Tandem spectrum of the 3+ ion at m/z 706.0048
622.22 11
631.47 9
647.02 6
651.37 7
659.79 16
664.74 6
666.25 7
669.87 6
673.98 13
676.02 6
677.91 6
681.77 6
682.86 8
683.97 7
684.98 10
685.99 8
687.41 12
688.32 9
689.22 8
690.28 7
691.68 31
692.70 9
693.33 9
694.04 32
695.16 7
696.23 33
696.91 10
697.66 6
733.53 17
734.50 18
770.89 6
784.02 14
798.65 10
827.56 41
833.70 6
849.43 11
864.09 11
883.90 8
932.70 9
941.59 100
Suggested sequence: SFDLSTFGAGHYVDVTGQSK, confident
Mods: none | Chemical formula: C94H138N24O32 | Theoretical neutral mass: 2114.9909 Da | Matched intensity: 49% | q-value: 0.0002 | Precursor neutral mass: 2114.993 Da | Order taken from the database: S1-F2, A9-V13, D14-T16, G17-K20
Peaks accounted for:
622.22 11 unassigned
631.47 9 y12^2
647.02 6 unassigned
651.37 7 b6
659.79 16 y13^2
664.74 6 unassigned
666.25 7 unassigned
669.87 6 unassigned
673.98 13 unassigned
676.02 6 unassigned
677.91 6 unassigned
681.77 6 unassigned
682.86 8 unassigned
683.97 7 unassigned
684.98 10 unassigned
685.99 8 unassigned
687.41 12 unassigned
688.32 9 unassigned
689.22 8 unassigned
690.28 7 unassigned
691.68 31 b13^2
692.70 9 unassigned
693.33 9 unassigned
694.04 32 unassigned
695.16 7 unassigned
696.23 33 unassigned
696.91 10 unassigned
697.66 6 unassigned
733.53 17 y14^2
734.50 18 y7
770.89 6 unassigned
784.02 14 y15^2
798.65 10 unassigned
827.56 41 y16^2
833.70 6 unassigned
849.43 11 b16^2
864.09 11 unassigned
883.90 8 y17^2
932.70 9 unassigned
941.59 100 y18^2

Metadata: Species listed for the study: Bathymodiolus thermophilus and Bathymodiolus azoricus. Sample conditions: material: gill tissue. Proteins were proteolysed with trypsin. Low-resolution MS/MS; allow 0.5 m/z on fragment masses.